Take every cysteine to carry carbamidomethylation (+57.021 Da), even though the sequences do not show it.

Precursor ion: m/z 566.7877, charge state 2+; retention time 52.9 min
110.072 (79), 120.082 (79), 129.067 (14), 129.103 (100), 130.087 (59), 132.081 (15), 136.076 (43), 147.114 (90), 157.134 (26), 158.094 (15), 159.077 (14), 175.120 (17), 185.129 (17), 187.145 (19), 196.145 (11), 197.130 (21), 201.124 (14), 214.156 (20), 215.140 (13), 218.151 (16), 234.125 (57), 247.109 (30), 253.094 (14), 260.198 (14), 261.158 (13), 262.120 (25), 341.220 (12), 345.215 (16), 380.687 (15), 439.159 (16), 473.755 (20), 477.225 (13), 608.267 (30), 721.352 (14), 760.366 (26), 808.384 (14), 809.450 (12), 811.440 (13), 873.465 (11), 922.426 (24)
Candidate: GEHDVTSFIK, probability 99%
Mods: none
Chemical formula: C50H77N13O17
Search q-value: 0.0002
From protein: Meiotic sister chromatid recombination protein 1 (CAALFM_CR09140CA, A0A1D8PTW2)
Residues: 509-518
Taxon: Candida albicans
Order not shown by the fragments: G1-E2, V5-F8
Peak labels: 110.072 [imm H], 120.082 [imm F], 129.103 [y1-18], 130.087 [y1-17], 147.114 [y1], 159.077 [a2], 260.198 [y2], 439.159 [b4], 473.755 [y8^2+], 809.450 [y7]

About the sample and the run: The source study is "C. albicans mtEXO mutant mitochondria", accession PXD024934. Derived from Candida albicans. Sample conditions: material: isolated mitochondria; extract: FASP trypsin digest. The digest was prepared with trypsin. The measurements used LTQ Orbitrap Elite as the mass spectrometer and HCD for fragmentation.